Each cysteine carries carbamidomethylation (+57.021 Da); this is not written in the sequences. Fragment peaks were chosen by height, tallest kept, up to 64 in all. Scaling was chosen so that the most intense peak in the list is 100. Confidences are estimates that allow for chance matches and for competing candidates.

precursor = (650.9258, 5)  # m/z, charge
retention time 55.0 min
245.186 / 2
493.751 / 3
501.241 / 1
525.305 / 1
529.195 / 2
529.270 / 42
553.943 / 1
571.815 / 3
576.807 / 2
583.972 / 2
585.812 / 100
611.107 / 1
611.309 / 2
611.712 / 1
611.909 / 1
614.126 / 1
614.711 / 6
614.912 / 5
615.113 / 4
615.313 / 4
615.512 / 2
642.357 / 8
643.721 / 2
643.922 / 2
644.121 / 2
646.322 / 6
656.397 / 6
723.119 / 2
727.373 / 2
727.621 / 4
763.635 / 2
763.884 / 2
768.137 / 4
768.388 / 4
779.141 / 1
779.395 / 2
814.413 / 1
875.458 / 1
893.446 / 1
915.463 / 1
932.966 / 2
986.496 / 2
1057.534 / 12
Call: HSTKSGEETTSLKDYVTRMKEGQKAIYY, 60%
Neutral mass: 3249.593 Da
Fragment annotation: 501.24: b14(3+) | 529.27: y4 | 583.97: y14(3+) | 768.39: y6-NH3 | 875.46: y14(2+) | 932.97: b17(2+)

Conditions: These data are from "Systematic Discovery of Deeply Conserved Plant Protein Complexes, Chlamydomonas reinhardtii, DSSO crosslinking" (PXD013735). Source species: Chlamydomonas reinhardtii. Conditions of this sample: run type: fraction series; strain: UTEX 90; material: whole-cell native extract; treatment: DSSO crosslinking (0.5 mM, 1 hour); extract: size exclusion chromatography fraction of native extract; fraction: SEC fraction 19. Protease: chymotrypsin. Tandem mass spectra were obtained on Orbitrap Fusion Lumos by means of CID fragmentation.